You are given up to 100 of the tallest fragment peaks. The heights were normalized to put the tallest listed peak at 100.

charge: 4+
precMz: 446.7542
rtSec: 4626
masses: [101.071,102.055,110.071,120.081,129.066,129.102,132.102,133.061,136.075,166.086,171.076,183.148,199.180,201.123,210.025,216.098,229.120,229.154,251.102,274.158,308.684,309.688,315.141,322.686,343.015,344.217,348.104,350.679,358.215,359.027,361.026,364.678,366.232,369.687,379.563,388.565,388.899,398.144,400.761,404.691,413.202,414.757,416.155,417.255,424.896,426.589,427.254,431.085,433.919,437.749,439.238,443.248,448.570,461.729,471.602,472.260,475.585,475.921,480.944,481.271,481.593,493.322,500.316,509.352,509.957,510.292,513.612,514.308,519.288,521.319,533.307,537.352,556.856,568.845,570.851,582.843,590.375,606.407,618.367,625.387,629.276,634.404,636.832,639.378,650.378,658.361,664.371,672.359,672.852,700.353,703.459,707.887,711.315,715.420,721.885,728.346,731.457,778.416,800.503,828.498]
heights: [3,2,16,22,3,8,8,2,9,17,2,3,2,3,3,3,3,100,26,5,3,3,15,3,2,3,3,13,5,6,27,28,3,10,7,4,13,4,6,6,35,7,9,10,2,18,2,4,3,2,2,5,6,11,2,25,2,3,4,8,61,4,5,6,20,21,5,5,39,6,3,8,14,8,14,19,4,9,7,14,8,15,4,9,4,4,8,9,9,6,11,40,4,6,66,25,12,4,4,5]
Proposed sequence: DYHGRVPPPPRAVIPL
Match confidence: 0.99
Other candidates: none
Calculated monoisotopic mass: 1782.9893 Da
Bonds covered: 10 of 15
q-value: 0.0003
Organism: Homo sapiens
Order not fixed by the main ion series: D1-H3, G4-R5, P9-R11
Fragment assignments: imm H (110.071), y(1) (132.102), imm Y (136.075), y(2) (229.154), a(2) (251.102), b(5)^2 (315.141), b(6)^2 (364.678), b(3)-H2O (398.144), b(7)-NH3^2 (404.691), b(7)^2 (413.202), b(3) (416.155), b(12)^3 (448.570), b(8)^2 (461.729), b(13)^3 (481.593), b(14)^3 (519.288), internal-PPRAV (521.319), internal-PRAVI (537.352), internal-PPPRAV (618.367), b(5) (629.276), internal-PPRAVI (634.404), b(11)^2 (636.832), a(6) (700.353), b(6)-NH3 (711.315), b(13)^2 (721.885), b(6) (728.346)

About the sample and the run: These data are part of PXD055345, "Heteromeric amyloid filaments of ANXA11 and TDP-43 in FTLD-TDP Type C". Sample origin: Homo sapiens. Recorded for this sample: material: prefrontal cortex, sarkosyl-insoluble filament extract; clinical group: FTLD-TDP type C; extract: sarkosyl-insoluble, chymotrypsin digest; fraction: 2. Protein digestion was performed with chymotrypsin. The fragmentation method was HCD, and the measurements were made on Q Exactive Plus.